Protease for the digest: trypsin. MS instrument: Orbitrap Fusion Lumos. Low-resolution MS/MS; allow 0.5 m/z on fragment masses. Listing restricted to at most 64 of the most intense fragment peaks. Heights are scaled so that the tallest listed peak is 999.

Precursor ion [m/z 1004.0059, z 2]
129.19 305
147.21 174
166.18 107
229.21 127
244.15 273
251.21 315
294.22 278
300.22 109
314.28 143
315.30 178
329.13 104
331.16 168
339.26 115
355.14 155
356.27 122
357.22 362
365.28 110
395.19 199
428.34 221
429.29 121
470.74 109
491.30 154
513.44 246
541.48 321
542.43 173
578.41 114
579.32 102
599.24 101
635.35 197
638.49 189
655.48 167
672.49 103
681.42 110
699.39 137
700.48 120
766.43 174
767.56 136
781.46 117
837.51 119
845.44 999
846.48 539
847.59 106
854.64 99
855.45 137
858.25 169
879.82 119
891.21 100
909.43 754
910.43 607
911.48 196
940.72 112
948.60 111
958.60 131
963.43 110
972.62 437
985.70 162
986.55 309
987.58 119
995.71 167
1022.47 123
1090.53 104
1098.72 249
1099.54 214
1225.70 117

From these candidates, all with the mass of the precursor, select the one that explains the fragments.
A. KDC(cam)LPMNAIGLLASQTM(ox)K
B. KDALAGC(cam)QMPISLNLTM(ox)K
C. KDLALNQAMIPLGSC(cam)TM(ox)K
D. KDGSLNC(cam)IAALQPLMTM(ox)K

KDLALNQAMIPLGSC(cam)TM(ox)K, choice C.

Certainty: secure
Matched peaks: y1 +K at 147.21 | y2 +M(ox) at 294.22 | y3 +T at 395.19 | y6 +GSC(cam) at 699.39 | y8 +PL at 909.43 | y9 +I at 1022.47 | b2 +KD at 244.15 | b3 +L at 357.22 | b4 +A at 428.34 | b5 +L at 541.48 | b6 +N at 655.48 | b8 +QA at 854.64 | b9 +M at 985.70 | b10 +I at 1098.72 | y1-H2O at 129.19 | y6-H2O at 681.42 | b3-H2O at 339.26 | b6-NH3 at 638.49 | b7-NH3 at 766.43 | b8-NH3 at 837.51 | a3 at 329.13 | a5 at 513.44 | b10 M+1 at 1099.54